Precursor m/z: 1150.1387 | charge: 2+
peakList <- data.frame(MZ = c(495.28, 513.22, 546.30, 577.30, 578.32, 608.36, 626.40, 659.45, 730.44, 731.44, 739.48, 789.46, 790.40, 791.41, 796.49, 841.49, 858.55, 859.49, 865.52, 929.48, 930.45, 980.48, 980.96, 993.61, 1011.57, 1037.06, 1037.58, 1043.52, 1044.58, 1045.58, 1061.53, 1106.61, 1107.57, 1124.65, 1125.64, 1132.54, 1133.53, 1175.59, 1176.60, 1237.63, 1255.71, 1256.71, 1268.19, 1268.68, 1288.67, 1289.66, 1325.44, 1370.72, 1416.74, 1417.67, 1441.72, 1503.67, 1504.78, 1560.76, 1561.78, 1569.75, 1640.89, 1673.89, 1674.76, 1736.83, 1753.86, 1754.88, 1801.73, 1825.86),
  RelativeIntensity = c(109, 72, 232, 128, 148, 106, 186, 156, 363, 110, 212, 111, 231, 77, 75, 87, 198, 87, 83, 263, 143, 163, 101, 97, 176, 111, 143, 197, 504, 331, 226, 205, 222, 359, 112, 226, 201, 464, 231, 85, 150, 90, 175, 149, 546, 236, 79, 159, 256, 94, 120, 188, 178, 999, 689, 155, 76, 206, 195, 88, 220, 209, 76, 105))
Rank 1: LIITGGALGSQLMDAQALAQLSK
Confidence: 99%
Modifications: none | Formula: C100H175N27O32S | Error: +0.5 ppm | Intensity explained: 80% | Bond coverage: 14 of 22 | Source protein: Large ribosomal subunit protein uL10 (rplJ, A0A1E7YQY2) | Residues whose order the peaks leave open: T4-A7, A19-K23
Fragment matches:
- y5, 546.30
- y6, 659.45
- y7, 730.44
- y8, 858.55
- y9, 929.48
- y10, 1044.58
- y11, 1175.59
- y12, 1288.67
- y13, 1416.74
- y14, 1503.67
- y15, 1560.76
- y16, 1673.89
- y20++, 980.48
- y21++, 1037.06
- b7, 626.40
- b8, 739.48
- b9, 796.49
- b11, 1011.57
- b12, 1124.65
- b13, 1255.71
- b14, 1370.72
- b15, 1441.72
- b16, 1569.75
- b17, 1640.89
- b18, 1753.86
- y8-NH3, 841.49
- b7-H2O, 608.36
- b10-H2O, 865.52
- b11-H2O, 993.61
- b12-H2O, 1106.61
- b12-NH3, 1107.57
- b13-H2O, 1237.63
- b18-NH3, 1736.83
- y7 iso1, 731.44
- y8 iso1, 859.49
- y9 iso1, 930.45
- y10 iso1, 1045.58
- b12 iso1, 1125.64
- y11 iso1, 1176.60
- b13 iso1, 1256.71
- y12 iso1, 1289.66
- y13 iso1, 1417.67
- y14 iso1, 1504.78
- y15 iso1, 1561.78
- y16 iso1, 1674.76
- b18 iso1, 1754.88

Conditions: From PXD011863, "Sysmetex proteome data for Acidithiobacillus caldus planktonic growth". Sample source (organism): Acidithiobacillus caldus. Part of a biomining project studying planktonic and mineral-attached (biofilm) cells of acidophilic bacteria during chalcopyrite bioleaching, alone or in combinations and inoculation orders. This dataset holds proteomes of planktonic Acidithiobacillus caldus cells. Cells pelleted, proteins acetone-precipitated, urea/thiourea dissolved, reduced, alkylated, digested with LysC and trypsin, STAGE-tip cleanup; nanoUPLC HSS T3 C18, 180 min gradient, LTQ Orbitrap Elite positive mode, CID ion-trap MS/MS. Digestion: trypsin. These spectra were measured on LTQ Orbitrap Elite. The fragment scans are low resolution (about ±0.5 m/z).